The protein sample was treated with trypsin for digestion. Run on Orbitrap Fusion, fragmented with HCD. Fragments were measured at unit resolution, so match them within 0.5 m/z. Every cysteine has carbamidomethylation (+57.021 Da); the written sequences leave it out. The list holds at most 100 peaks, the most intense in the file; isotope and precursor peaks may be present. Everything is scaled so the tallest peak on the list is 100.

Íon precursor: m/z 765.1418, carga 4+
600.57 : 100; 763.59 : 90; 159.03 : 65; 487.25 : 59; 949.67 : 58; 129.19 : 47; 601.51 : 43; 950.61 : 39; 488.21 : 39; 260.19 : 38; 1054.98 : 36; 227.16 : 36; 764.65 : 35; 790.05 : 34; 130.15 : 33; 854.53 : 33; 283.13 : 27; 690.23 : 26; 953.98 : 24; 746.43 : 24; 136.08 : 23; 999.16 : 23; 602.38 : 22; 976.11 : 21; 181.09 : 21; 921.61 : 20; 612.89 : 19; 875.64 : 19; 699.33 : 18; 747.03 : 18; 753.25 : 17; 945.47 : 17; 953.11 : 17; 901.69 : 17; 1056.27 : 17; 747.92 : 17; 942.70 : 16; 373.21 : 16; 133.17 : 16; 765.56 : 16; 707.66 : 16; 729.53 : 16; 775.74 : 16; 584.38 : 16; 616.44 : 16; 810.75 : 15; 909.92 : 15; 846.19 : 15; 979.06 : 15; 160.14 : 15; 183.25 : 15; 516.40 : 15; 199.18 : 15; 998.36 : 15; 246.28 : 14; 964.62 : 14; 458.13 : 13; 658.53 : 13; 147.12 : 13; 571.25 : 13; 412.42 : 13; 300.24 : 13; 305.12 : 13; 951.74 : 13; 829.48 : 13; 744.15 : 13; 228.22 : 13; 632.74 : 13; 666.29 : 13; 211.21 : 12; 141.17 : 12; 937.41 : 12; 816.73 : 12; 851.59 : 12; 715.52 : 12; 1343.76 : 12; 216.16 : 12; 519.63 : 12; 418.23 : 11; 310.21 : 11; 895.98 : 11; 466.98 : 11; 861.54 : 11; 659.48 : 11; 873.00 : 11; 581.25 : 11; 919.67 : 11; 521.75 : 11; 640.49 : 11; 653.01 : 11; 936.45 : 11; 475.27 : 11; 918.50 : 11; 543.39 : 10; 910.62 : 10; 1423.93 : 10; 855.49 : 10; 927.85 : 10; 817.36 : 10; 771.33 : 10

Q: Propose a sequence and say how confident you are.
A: DGKPLFAGDKYADLSQECLWYIGGIIK
How sure: confident
Competing matches: none found

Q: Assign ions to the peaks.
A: 129.19 y1-H2O, 136.08 Y immonium, 147.12 y1, 159.03 W immonium, 260.19 y2, 373.21 y3, 412.42 y4-H2O, 487.25 y5, 600.57 y6, 601.51 y6 isotope, 640.49 b6-H2O, 658.53 b6, 690.23 b13++, 729.53 b7, 790.05 b15++, 901.69 b9, 918.50 b17++, 949.67 y8, 950.61 y8 isotope, 1054.98 b19++

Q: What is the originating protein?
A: Glutamine synthetase (glnA, A0A1S1P5A7), residues 278 to 304.

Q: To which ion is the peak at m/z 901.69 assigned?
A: The peak at m/z 901.69 is the ion b9, which here means the first 9 residues (DGKPLFAGD), charge 1+.

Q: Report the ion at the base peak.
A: That peak, m/z 600.57, is y6: the last 6 residues (IGGIIK), charge 1+.